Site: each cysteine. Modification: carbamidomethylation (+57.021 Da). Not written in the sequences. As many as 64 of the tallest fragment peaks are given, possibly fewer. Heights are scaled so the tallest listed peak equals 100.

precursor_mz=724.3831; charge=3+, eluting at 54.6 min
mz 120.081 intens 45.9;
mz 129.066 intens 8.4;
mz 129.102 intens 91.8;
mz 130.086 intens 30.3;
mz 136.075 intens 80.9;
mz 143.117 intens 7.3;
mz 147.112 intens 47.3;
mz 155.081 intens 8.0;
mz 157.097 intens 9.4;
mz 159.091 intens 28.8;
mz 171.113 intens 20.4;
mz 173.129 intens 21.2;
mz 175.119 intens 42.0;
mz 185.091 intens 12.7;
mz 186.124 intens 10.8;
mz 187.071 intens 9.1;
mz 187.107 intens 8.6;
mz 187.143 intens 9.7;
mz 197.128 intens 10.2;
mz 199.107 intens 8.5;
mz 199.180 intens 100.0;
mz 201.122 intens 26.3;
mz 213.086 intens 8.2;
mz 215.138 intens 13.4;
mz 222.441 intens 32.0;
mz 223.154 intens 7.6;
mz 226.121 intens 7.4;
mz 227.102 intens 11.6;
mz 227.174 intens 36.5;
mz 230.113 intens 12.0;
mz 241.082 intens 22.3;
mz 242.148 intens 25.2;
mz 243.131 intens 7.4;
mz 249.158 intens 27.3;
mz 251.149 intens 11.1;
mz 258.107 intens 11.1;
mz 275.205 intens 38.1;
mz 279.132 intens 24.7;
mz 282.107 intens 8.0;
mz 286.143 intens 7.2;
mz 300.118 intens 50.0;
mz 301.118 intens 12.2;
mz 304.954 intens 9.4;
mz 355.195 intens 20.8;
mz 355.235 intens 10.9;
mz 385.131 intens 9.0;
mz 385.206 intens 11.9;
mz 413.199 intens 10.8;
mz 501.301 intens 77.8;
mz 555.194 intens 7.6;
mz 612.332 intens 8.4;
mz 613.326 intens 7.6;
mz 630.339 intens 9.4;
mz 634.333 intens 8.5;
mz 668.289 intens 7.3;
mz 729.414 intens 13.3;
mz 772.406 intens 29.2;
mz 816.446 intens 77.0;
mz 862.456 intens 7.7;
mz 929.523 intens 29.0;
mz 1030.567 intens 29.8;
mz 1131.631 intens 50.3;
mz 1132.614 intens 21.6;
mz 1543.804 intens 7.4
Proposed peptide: LLQEGSPSDITTLSVEPEKK
Reliability: 99%
PTMs: none | Theoretical neutral mass: 2170.1369 Da | Intensity explained: 67% | Protein match: Nuclear receptor coactivator 1 (Ncoa1, P70365) | Order not fixed by the main ion series: E4-S6, P7-I10, P17-E18
Fragment assignments:
129.102,y1-H2O
130.086,y1-NH3
147.112,y1
157.097,SP-CO internal
173.129,LS-CO internal
185.091,SP internal
187.071,EG internal
187.107,SV internal
187.143,IT-CO internal
197.128,IT-H2O internal
199.107,EP-CO internal
199.180,a2
201.122,LS internal
215.138,IT internal
227.102,EP internal
227.174,b2
230.113,QE-CO internal
242.148,y4-H2O++
251.149,y4++
258.107,QE internal
275.205,y2
282.107,PSD-H2O internal
300.118,PSD internal
355.195,PEK internal
355.235,b3
413.199,PSDI internal
501.301,y4
612.332,y5-H2O
613.326,y5-NH3
630.339,y5
729.414,y6
772.406,y14++
816.446,y7
929.523,y8
1030.567,y9
1131.631,y10
1543.804,y14

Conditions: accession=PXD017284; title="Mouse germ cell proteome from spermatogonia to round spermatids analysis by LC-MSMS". Sample species: Mus musculus. Recorded for this sample: material: male germ cells; fraction: fraction 2. Enzymatic digestion was performed using trypsin. The spectra come from Q Exactive HF, and fragmentation was by HCD.